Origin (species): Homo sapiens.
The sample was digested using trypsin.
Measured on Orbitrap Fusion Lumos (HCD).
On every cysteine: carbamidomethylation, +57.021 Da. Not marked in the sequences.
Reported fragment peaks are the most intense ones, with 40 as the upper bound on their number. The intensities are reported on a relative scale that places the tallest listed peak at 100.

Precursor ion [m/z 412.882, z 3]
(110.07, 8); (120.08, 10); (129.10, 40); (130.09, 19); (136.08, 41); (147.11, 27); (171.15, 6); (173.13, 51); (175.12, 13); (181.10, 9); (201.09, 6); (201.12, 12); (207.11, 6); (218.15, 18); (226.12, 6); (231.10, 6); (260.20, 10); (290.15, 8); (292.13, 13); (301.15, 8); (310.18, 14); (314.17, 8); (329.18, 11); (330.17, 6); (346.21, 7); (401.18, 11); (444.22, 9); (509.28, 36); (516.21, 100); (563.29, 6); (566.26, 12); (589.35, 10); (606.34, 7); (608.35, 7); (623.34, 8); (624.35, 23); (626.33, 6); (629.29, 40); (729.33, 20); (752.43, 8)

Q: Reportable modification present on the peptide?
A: No modifications to list.

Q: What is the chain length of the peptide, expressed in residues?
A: 10 amino acid residues.

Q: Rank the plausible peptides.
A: DREDLVYQAK
How sure: 0.99

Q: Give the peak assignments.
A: y1-18 at 129.10 | y1-17 at 130.09 | imm(Y) at 136.08 | y1 at 147.11 | y2-17 at 201.12 | y2 at 218.15 | YQ internal at 292.13 | y3-17 at 329.18 | y3 at 346.21 | b3 at 401.18 | y4 at 509.28 | b4 at 516.21 | y5 at 608.35 | b5 at 629.29

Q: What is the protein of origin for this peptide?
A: 14-3-3 protein epsilon (YWHAE, P62258), residues 3 to 12.